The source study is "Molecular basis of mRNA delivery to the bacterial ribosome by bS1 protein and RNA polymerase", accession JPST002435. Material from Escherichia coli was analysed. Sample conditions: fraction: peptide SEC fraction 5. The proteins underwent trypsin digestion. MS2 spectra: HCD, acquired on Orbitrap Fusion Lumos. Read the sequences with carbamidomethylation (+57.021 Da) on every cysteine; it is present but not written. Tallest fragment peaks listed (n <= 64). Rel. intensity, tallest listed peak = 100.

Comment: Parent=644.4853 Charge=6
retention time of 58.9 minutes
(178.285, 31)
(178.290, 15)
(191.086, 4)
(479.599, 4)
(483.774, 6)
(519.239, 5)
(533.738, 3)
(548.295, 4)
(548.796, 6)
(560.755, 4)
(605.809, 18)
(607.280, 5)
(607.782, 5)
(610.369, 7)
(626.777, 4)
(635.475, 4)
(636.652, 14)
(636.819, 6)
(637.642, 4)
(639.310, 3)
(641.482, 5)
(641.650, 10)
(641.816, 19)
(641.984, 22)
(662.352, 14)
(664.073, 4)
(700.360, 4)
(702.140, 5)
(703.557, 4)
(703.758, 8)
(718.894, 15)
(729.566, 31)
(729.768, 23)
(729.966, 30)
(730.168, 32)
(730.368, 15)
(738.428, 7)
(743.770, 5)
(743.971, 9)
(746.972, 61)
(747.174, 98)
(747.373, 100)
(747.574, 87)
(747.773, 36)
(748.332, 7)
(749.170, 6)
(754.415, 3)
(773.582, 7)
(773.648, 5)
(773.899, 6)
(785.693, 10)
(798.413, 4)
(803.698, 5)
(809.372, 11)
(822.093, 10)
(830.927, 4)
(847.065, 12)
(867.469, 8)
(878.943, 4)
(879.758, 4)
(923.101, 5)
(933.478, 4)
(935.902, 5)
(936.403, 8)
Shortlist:
1) MSMGHEVVGHWFN[Deamidated]EEVKENLALLDEVEQAAHALK (confidence 50%)
2) MSMGHEVVGHWFNEEVKEN[Deamidated]LALLDEVEQAAHALK (confidence 5%)
Neutral mass: 3860.868 Da
Identified fragments (top candidate): 191.09 [a2], 479.60 [y13^3], 483.77 [y9^2], 548.30 [y10^2], 605.81 [y11^2], 610.37 [y6], 641.48 [prec-H2O^6], 641.65 [prec-NH3^6], 641.82 [prec-NH3^6 iso1], 641.98 [prec-NH3^6 iso2], 662.35 [y12^2], 718.89 [y13^2], 738.43 [y7], 754.42 [y14^2], 785.69 [b20^3], 809.37 [b21^3], 822.09 [y22^3], 847.07 [b22^3], 867.47 [y8], 923.10 [b24^3], 935.90 [b16^2], 936.40 [b16^2 iso1]